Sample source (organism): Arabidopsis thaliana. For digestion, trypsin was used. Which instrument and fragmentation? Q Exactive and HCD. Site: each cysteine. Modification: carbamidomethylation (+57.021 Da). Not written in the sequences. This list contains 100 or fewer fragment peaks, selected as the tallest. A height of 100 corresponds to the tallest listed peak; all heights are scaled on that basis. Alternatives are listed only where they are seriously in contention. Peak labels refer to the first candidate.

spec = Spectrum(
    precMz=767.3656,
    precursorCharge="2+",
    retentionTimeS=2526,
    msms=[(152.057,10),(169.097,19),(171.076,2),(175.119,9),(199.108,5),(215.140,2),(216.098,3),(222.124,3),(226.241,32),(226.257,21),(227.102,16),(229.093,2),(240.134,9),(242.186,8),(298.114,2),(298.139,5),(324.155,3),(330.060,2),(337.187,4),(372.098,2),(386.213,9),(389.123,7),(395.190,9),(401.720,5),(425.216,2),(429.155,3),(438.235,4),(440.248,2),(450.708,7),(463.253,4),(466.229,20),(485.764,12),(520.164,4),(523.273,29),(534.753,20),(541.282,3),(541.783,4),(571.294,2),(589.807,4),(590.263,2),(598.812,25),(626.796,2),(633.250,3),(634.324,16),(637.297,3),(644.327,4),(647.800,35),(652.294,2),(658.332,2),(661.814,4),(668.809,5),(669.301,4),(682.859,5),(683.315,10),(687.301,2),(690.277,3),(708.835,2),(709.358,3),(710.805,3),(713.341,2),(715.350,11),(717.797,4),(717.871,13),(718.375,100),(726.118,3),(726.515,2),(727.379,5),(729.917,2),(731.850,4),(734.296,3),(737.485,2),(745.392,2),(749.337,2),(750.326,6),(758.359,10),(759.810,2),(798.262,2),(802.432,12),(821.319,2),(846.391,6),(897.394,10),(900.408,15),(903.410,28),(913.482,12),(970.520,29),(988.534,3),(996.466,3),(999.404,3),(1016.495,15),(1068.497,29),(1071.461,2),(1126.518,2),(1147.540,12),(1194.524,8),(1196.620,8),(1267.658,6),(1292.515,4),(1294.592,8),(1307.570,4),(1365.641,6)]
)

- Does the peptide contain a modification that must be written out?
  Yes, modified as follows: phosphorylation on S10.

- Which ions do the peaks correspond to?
  175.119 → y1+
523.273 → y5+
690.277 → y6+
900.408 → y8+
450.708 → y8++
1068.497 → y10+
534.753 → y10++
1294.592 → y12+
647.800 → y12++
1365.641 → y13+
683.315 → y13++
731.850 → y14++
169.097 → b2+
240.134 → b3+
337.187 → b4+
466.229 → b5+
634.324 → b7+
802.432 → y8-H3PO4+
401.720 → y8-H3PO4++
970.520 → y10-H3PO4+
485.764 → y10-H3PO4++
590.263 → y11-H2O++
1196.620 → y12-H3PO4+
598.812 → y12-H3PO4++
1267.658 → y13-H3PO4+
682.859 → y14-H3PO4++
222.124 → b3-H2O+
913.482 → b10-H3PO4+
438.235 → a5+
718.375 → prec-H3PO4++
758.359 → prec-H2O++
199.108 → int(PE-CO)
227.102 → int(PE)
298.139 → int(APE)
324.155 → int(PEP)
395.190 → int(PAPE)

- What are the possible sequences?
  APAPEPAPLS(+79.97)PGGHR
Chance of being right: 99%
Close rivals: -
Looks chimeric with: NNCMLGMGSGQPNR [z=2] - b2+ 229.093, y3+ 386.213, b3+ 389.123, b4+ 520.164, y5+ 571.294, b5+ 633.250, y7+ 715.350, y8+ 846.391, y9+ 903.410, y10+ 1016.495, y11+ 1147.540, y12+ 1307.570